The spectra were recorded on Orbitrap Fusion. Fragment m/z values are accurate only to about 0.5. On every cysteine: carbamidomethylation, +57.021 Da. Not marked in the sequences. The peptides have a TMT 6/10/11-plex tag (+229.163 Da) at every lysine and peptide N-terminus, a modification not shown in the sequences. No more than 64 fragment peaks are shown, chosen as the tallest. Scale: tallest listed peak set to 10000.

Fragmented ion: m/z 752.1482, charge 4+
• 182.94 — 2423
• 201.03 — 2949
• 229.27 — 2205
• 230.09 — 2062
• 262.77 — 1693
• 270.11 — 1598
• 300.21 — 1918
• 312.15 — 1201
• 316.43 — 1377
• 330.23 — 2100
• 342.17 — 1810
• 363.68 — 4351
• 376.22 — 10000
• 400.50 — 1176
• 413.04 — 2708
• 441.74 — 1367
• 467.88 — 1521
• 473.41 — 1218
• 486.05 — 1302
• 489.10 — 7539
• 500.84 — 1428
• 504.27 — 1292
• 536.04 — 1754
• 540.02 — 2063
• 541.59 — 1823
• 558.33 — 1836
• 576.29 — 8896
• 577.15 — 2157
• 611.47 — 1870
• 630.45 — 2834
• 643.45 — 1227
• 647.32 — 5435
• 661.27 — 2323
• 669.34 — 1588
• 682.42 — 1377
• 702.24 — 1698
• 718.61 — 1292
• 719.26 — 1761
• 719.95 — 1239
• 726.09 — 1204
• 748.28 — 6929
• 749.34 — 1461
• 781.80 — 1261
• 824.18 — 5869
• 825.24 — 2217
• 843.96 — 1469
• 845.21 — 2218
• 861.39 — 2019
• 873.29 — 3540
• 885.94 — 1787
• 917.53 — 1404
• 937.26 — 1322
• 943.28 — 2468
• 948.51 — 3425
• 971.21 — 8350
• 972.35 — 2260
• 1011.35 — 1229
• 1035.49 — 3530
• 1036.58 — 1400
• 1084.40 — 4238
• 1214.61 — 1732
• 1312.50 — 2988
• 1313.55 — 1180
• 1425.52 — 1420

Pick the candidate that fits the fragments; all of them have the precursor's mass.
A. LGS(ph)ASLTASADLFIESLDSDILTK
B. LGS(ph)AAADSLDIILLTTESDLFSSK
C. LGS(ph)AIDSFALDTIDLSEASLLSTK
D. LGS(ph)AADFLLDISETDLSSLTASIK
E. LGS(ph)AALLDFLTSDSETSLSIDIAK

D = LGS(ph)AADFLLDISETDLSSLTASIK. Matched b and y ions: 3 for A, 2 for B, 5 for C, 15 for D and 2 for E.

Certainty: near certain
Peak annotations:
- y1, 376.22
- y2, 489.10
- y3-H2O, 558.33
- y3, 576.29
- y3 isotope, 577.15
- y4, 647.32
- y5, 748.28
- y5 isotope, 749.34
- y13-H2O++, 781.80
- b6, 824.18
- b6 isotope, 825.24
- y6, 861.39
- b7-H3PO4, 873.29
- a7, 943.28
- y7, 948.51
- b7, 971.21
- b7 isotope, 972.35
- y8, 1035.49
- y8 isotope, 1036.58
- b8, 1084.40
- b10-H3PO4, 1214.61
- b10, 1312.50
- b10 isotope, 1313.55
- b11, 1425.52